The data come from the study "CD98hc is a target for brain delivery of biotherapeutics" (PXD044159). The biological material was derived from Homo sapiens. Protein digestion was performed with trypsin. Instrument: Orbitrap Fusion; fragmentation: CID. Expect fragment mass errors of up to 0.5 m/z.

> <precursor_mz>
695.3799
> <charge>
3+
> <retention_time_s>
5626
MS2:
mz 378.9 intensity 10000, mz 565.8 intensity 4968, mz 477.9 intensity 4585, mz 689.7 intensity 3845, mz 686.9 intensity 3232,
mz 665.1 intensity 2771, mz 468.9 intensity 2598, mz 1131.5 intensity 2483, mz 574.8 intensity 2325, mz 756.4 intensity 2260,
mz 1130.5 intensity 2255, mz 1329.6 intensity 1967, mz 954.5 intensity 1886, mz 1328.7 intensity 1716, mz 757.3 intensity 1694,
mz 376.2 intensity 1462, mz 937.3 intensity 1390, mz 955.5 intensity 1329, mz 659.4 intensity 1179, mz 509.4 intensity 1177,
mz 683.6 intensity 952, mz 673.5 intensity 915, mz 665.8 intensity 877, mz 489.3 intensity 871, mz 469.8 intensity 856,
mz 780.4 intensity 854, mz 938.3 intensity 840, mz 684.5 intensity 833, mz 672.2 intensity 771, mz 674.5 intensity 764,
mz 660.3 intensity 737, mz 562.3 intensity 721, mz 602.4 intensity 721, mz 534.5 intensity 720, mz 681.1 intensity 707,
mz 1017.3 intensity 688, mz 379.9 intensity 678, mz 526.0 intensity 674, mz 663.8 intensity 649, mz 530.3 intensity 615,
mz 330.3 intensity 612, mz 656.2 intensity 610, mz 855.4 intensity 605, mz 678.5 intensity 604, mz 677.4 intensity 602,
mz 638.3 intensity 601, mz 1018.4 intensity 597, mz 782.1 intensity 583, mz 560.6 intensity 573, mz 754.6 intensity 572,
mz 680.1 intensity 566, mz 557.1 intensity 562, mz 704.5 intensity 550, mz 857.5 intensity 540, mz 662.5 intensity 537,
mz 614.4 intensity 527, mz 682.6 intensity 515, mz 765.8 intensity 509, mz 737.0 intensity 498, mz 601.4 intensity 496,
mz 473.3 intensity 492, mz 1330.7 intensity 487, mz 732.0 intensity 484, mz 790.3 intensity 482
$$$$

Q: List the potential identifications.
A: RDPGVITYDLPTPPGEK[TMT6plex]
Assignment confidence: high

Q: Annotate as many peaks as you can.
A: 330.3 y4²⁺, 376.2 y1, 378.9 y5²⁺, 477.9 y7²⁺, 509.4 b9²⁺, 534.5 y8²⁺, 562.3 y3, 565.8 b10²⁺, 614.4 b11²⁺, 638.3 b6, 659.4 y4, 665.1 b12²⁺, 673.5 y10²⁺, 689.7 parent-H2O³⁺, 756.4 y5, 780.4 y12²⁺, 790.3 b15²⁺, 857.5 y6, 954.5 y7, 955.5 y7 M+1, 1017.3 b9, 1130.5 b10, 1328.7 b12